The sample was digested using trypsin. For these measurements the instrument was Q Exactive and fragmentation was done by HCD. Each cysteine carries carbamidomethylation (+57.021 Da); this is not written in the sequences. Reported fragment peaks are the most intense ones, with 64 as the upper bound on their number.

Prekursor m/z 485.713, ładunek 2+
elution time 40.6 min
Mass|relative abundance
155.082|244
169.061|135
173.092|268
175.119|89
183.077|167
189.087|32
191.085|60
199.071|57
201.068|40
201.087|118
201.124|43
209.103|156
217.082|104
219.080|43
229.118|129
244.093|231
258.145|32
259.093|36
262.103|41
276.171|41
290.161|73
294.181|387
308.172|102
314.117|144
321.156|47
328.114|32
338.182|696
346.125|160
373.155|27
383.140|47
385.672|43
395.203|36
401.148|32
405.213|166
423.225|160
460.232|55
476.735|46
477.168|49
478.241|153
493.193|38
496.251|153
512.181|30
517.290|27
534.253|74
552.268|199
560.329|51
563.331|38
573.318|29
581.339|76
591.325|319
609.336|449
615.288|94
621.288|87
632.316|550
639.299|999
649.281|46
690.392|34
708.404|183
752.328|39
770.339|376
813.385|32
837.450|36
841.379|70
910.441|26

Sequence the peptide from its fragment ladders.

The precursor is at m/z 485.713, its charge is 2+, and its neutral mass is 969.411 Da.

Take water plus a proton (19.018) as the start and read the y series from the C-terminus:
y2 294.181: +275.163 = a gap consistent with F + K
y3 423.225: +129.044 = E
y4 552.268: +129.043 = E
y5 639.299: +87.031 = S
y6 770.339: +131.040 = M
y7 841.379: +71.040 = A
What is left from the last y ion to MH+: 129.04 = E

From these steps alone: EAMSEE{275.163}.

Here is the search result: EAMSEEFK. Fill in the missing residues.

275.163 Da is FK, whose residues add up to 275.163.
Its calculated mass is 969.411 Da, and the precursor gives 969.411.

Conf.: 0.99
Identified fragments: 639.299 y5 | 294.181 y2 | 770.339 y6 | 173.092 a2 | 552.268 y4 | 183.077 b2-H2O | 405.213 y3-H2O | 346.125 int. SEE | 423.225 y3 | 314.117 b3-H2O | 201.087 b2 | 621.288 y5-H2O | 534.253 y4-H2O | 841.379 y7 | 477.168 int. MSEE | 385.672 y6++ | 276.171 y2-H2O | 752.328 y6-H2O | 493.193 int. SEEF | 401.148 b4-H2O | 328.114 int. SEE-H2O